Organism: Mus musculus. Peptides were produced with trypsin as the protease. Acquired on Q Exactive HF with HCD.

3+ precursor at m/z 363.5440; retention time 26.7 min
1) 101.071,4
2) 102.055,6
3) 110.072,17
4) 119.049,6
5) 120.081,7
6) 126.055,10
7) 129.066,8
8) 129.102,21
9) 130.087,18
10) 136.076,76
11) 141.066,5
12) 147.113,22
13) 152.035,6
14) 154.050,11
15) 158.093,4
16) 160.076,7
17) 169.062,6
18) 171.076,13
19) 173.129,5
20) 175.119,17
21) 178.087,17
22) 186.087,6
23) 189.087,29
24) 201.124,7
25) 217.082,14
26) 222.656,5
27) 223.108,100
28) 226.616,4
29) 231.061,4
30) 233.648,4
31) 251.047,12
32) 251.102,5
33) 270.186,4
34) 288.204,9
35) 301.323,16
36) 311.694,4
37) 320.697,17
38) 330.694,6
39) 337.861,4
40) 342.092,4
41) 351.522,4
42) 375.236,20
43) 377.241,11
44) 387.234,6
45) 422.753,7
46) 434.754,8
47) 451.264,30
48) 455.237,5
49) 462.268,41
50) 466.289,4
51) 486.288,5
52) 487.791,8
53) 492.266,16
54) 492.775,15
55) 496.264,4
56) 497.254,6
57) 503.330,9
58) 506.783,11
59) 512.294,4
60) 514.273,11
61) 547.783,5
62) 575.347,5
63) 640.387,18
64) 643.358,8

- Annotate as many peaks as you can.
  175.12: y1+ | 288.20: y2+ | 375.24: y3+ | 462.27: y4+ | 575.35: y5+ | 487.79: y9++ | 186.09: b2+ | 514.27: b5+ | 169.06: b2-NH3+ | 496.26: b5-H2O+ | 158.09: a2+

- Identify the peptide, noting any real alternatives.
  1. NARATLSSIR [0.99]